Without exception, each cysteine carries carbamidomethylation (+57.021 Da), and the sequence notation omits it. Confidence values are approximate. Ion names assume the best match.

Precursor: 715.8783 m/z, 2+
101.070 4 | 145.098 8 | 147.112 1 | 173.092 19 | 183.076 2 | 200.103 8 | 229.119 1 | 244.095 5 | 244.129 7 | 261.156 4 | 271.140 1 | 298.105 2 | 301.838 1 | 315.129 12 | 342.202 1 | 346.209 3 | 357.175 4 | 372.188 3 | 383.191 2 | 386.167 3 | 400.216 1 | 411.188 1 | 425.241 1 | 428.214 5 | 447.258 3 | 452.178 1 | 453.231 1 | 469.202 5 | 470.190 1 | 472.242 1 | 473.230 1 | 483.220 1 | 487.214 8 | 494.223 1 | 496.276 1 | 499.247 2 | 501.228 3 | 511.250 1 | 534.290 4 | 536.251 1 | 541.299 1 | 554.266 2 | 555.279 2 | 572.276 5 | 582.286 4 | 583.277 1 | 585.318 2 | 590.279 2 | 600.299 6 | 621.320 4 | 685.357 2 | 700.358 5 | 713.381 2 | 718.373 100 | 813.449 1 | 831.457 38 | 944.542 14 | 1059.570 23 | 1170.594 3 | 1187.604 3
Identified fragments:
m/z 147.112: y(1) +K
m/z 346.209: y(4) +GAA
m/z 447.258: y(5) +T
m/z 534.290: y(6) +S
m/z 621.320: y(7) +S
m/z 718.373: y(8) +P
m/z 831.457: y(9) +I
m/z 944.542: y(10) +I
m/z 1059.570: y(11) +N[Deamidated]
m/z 173.092: b(2) +TA
m/z 244.129: b(3) +A
m/z 372.188: b(4) +Q
m/z 487.214: b(5) +N[Deamidated]
m/z 600.299: b(6) +I
m/z 713.381: b(7) +I
m/z 700.358: y(8)-18
m/z 813.449: y(9)-18
m/z 1170.594: y(12)-17
m/z 585.318: y(12)-18(2+)
m/z 469.202: b(5)-18
m/z 470.190: b(5)-17
m/z 582.286: b(6)-18
m/z 583.277: b(6)-17
m/z 145.098: a(2)
m/z 200.103: int AQ
m/z 229.119: int N[Deamidated]I
m/z 244.095: int QN[Deamidated]
m/z 271.140: int AAQ
m/z 315.129: int AQN[Deamidated]
m/z 342.202: int N[Deamidated]II
m/z 357.175: int QN[Deamidated]I
m/z 386.167: int AAQN[Deamidated]
m/z 428.214: int AQN[Deamidated]I
m/z 501.228: int PSSTGA
m/z 101.070: imm Q
Rank 1: TAAQN[Deamidated]IIPSSTGAAK (99%)
Formula: C60H103N17O23 | Mass error: +0.5 ppm | Bond coverage: 11 of 14 | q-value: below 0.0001 | From protein: Glyceraldehyde-3-phosphate dehydrogenase (GPD, Q8WZN0) | Residues whose order the peaks leave open: T1-A2, G12-A14

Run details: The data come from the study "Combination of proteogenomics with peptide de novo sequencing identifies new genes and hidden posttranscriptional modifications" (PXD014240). The sample was taken from Sordaria macrospora. Sample conditions: strain: R19027 (wild type); genotype: wild type; genome: PRJNA391581; material: mycelium; time: 7 days; medium: BMM liquid medium; method: trypsin digestion, pH 8. Digestion protease: trypsin.